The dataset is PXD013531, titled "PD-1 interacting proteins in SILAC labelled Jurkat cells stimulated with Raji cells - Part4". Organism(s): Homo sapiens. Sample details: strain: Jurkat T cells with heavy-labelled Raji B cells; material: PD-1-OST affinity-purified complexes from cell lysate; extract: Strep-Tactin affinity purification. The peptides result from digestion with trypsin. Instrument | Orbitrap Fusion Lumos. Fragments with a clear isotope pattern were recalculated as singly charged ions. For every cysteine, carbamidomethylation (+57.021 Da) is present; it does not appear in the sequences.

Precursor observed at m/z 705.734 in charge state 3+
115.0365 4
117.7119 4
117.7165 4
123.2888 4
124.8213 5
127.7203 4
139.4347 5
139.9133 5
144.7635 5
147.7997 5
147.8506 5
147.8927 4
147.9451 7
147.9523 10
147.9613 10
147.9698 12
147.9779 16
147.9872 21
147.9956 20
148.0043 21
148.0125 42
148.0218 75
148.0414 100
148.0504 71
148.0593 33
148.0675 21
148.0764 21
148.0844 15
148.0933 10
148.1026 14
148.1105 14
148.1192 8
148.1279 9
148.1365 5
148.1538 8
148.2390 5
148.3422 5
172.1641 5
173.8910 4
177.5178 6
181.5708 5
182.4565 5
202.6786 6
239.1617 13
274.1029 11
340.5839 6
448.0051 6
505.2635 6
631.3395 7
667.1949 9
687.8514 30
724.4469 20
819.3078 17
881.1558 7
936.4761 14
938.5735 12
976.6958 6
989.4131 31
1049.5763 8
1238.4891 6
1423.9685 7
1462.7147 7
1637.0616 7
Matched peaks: {"y7": 724.4469, "y9": 938.5735, "b8": 936.4761, "b9": 1049.5763}
Assignment: ELAK(+8)VEEEIQTLSQVLAAK(+8)
Probability correct: 50%
Alternatives: none found